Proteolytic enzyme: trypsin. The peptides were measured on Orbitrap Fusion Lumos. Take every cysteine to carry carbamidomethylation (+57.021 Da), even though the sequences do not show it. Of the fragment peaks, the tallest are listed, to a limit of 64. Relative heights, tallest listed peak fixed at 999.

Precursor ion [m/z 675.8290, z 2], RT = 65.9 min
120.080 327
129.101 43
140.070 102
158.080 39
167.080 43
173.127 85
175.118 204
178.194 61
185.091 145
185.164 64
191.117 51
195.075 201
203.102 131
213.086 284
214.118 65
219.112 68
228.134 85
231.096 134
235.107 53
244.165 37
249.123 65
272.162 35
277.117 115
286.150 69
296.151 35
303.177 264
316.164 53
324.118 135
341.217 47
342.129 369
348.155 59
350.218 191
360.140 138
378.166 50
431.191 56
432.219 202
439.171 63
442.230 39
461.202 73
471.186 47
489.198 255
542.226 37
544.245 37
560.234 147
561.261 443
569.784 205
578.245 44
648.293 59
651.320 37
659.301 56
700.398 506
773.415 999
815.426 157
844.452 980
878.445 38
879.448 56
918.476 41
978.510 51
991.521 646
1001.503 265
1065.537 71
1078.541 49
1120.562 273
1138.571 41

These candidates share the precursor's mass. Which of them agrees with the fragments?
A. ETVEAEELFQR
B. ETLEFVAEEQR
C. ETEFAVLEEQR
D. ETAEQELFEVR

Candidate C, ETEFAVLEEQR. Matching the b and y ions to the spectrum gives 5 for A, 7 for B, 11 for C and 3 for D.

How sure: 99%
Fragment ions: y1 = 175.118, y2 = 303.177, y3 = 432.219, y4 = 561.261, y6 = 773.415, y7 = 844.452, y8 = 991.521, y9 = 1120.562, b2 = 231.096, b3 = 360.140, b5 = 578.245, y2-17 = 286.150, b2-18 = 213.086, b3-18 = 342.129, b4-18 = 489.198, b5-18 = 560.234, b6-18 = 659.301, a2 = 203.102, int. FA-28 = 191.117, int. FA = 219.112, int. EF-28 = 249.123, int. EF = 277.117, int. EFA = 348.155, int. TEF = 378.166, Imm-F = 120.080